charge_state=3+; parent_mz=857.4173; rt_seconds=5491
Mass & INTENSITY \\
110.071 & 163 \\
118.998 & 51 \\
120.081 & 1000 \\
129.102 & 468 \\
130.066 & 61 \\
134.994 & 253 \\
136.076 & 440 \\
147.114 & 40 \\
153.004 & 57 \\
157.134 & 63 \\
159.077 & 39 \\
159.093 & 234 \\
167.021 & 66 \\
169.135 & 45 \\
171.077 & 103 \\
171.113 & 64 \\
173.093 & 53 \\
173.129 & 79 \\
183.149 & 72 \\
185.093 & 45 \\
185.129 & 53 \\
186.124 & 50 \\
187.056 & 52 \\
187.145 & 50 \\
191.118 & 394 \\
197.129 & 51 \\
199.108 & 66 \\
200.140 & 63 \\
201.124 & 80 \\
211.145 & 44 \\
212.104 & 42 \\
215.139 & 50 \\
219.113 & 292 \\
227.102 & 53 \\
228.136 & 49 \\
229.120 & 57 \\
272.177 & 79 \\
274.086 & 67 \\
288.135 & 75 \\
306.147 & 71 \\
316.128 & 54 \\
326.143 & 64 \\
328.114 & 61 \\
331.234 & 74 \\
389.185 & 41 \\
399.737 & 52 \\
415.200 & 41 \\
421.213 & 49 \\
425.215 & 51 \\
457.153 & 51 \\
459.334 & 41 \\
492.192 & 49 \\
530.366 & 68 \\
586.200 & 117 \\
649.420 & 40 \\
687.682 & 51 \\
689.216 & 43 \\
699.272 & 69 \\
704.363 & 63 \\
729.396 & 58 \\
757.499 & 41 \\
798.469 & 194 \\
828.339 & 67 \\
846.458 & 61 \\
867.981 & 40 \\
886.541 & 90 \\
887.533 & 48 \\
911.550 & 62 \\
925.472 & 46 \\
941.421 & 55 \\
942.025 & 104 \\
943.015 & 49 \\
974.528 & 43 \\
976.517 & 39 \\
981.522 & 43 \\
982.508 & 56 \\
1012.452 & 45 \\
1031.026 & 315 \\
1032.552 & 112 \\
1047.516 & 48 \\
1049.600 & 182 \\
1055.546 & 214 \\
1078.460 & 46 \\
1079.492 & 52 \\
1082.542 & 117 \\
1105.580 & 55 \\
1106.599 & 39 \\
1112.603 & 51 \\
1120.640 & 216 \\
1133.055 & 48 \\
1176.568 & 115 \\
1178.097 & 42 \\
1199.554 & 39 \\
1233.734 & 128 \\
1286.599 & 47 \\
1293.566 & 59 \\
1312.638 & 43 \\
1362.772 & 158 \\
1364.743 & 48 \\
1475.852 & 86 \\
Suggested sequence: FASTCPDDEEIELAYEQVAKALK (0.99)
Modifications: none
Elemental formula: C113H176N26O40S
Calculated mass: 2569.2258 Da
Precursor mass error: +1.7 ppm
Backbone bonds with an ion: 16 of 22
Protein's organism: Homo sapiens
Precursor neutral mass: 2569.230 Da
Order taken from the database: F1-A2, D7-E10, Q17-V18, A21-L22
Fragment ions: imm. F (120.081), y1-H2O (129.102), imm. Y (136.076), y1 (147.114), LA-CO internal (157.134), AS internal (159.077), VA internal (171.113), LA internal (185.129), a2 (191.118), AK internal (200.140), b2 (219.113), QV internal (228.136), b3-H2O (288.135), b3 (306.147), PDD internal (328.114), y3 (331.234), b4-H2O (389.185), y4 (459.334), b5-H2O (492.192), y5 (530.366), PDDEE internal (586.200), y7 (757.499), y8 (886.541), y17^2+ (982.508), y18^2+ (1031.026), y9 (1049.600), y19^2+ (1082.542), y10 (1120.640), y20^2+ (1133.055), y21^2+ (1176.568), y11 (1233.734), y12 (1362.772), y13 (1475.852)

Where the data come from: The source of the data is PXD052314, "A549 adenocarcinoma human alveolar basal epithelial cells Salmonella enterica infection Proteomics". The study's record names Escherichia coli and Homo sapiens. The sample: strain: A549; material: cells. These are peptides measured without any protease digest. For these measurements the instrument was Orbitrap Exploris 480 and fragmentation was done by HCD.